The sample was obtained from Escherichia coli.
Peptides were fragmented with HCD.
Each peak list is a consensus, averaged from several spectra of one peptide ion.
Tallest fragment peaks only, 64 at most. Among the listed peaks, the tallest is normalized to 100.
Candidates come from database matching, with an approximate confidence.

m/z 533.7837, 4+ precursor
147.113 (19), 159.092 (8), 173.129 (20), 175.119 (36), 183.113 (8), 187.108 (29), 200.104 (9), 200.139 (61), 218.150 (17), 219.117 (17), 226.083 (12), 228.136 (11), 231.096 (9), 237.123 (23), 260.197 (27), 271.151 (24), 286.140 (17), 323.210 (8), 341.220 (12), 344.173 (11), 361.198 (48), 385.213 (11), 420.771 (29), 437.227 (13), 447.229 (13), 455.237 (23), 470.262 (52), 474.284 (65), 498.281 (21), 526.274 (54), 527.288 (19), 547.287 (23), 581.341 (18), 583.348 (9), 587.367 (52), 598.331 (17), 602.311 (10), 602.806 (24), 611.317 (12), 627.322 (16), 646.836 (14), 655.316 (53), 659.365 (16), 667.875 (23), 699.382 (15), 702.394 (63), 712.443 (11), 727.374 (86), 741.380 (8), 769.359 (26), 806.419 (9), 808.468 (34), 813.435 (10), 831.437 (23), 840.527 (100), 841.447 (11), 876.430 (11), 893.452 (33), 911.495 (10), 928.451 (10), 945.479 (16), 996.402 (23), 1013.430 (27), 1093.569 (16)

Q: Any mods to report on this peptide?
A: No, nothing to report.

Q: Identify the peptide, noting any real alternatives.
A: VVRGDAELAQSISMTRAEAK (near certain, 99%)

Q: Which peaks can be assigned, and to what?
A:
y1: 147.11
y2: 218.15
y7: 806.42
y8: 893.45
y8++: 447.23
y10: 1093.57
y10++: 547.29
y11++: 611.32
y12++: 646.84
b6: 598.33
b7: 727.37
b9: 911.50
y2-H2O: 200.14
y8-NH3: 876.43
y11-H2O++: 602.31
y11-NH3++: 602.81
a7: 699.38
internal AELA: 385.21

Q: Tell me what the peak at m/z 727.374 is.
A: m/z 727.374 is b7: the first 7 residues (VVRGDAE), charge 1+.

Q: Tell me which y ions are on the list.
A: y1, y2, y7, y8, y10, y11 and y12.

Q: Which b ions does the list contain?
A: b6, b7 and b9.

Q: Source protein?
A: Biotin carboxylase (accC, P24182), residues 171 to 190.